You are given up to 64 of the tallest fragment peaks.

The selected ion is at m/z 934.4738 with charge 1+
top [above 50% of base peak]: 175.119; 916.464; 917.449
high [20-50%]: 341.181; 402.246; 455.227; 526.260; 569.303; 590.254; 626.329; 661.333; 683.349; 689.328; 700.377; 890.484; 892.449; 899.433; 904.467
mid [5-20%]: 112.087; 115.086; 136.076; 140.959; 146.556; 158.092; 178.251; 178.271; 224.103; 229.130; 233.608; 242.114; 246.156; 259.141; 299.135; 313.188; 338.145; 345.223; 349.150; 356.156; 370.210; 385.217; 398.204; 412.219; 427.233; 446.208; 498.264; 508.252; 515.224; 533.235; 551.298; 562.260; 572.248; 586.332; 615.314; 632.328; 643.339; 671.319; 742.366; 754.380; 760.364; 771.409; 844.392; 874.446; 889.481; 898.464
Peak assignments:
175.119,y1 +R
246.156,y2 +A
345.223,y3 +V
402.246,y4 +G
586.332,y6 +PS
700.377,y8 +GG
771.409,y9 +A
349.150,b4
446.208,b5 +P
533.235,b6 +S
590.254,b7 +G
689.328,b8 +V
760.364,b9 +A
569.303,y6-NH3
626.329,y7-NH3
683.349,y8-NH3
754.380,y9-NH3
515.224,b6-H2O
572.248,b7-H2O
671.319,b8-H2O
562.260,a7
661.333,a8
916.464,parent-H2O
917.449,parent-NH3
224.103,int(GPS-H2O)
242.114,int(GPS)
299.135,int(GGPS)
341.181,int(PSGV)
412.219,int(PSGVA)
112.087,immonium R-NH3
136.076,immonium Y
Proposed peptide: YAGGPSGVAR
Reliability: near certain
Precursor mass error: -0.3 ppm; Backbone bonds with an ion: 8 of 9; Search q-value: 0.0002; Source protein: Docking protein 3 (DOK3, Q7L591); Location: 89-98

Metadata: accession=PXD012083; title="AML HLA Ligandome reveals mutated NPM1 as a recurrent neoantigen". organism=Homo sapiens. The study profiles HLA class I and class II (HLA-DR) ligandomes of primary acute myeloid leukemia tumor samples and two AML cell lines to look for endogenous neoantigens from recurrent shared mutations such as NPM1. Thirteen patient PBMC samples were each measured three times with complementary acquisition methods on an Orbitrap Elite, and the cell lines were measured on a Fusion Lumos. Sample details: clinical group: acute myeloid leukemia; extract: HLA-bound peptides (immunoprecipitation). Undigested sample; no protease applied. Frag. method: HCD.